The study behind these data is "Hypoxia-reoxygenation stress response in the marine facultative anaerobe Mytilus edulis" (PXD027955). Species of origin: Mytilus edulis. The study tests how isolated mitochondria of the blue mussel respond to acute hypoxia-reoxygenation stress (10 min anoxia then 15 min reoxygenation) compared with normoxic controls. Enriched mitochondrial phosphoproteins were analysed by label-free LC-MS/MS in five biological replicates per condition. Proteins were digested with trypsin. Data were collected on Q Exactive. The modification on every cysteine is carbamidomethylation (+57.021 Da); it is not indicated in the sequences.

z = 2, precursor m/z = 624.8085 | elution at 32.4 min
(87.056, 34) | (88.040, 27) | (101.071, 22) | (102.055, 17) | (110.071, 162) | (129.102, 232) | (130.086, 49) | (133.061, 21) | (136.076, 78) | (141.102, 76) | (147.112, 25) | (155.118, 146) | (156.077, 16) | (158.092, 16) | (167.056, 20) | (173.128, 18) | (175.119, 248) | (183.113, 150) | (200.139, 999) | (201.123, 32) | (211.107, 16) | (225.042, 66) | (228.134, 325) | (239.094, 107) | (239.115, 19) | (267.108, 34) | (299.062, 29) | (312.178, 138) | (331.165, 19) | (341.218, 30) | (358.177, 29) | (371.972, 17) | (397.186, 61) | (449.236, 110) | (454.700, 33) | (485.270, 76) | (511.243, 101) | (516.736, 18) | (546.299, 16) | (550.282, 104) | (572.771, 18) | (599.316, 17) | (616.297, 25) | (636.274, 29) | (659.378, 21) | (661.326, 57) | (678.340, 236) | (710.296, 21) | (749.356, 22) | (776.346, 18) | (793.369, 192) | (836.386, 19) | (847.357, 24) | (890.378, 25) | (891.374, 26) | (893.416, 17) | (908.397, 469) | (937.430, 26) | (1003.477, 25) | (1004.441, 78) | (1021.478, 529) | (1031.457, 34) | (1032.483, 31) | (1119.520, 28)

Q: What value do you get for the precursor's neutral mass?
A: The value is 1247.602 Da, the product of (m/z − 1.00728) and 2.

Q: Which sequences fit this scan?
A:
  NILDDQTHHR (almost certain)

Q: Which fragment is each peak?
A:
175.119 y1
312.178 y2
449.236 y3
550.282 y4
678.340 y5
793.369 y6
397.186 y6++
908.397 y7
454.700 y7++
1021.478 y8
511.243 y8++
228.134 b2
341.218 b3
937.430 b8
158.092 y1-NH3
331.165 y5-NH3++
776.346 y6-NH3
890.378 y7-H2O
891.374 y7-NH3
1003.477 y8-H2O
1004.441 y8-NH3
211.107 b2-NH3
87.056 a1
200.139 a2
616.297 p-NH3++
239.115 TH internal
88.040 immonium D
101.071 immonium Q
110.071 immonium H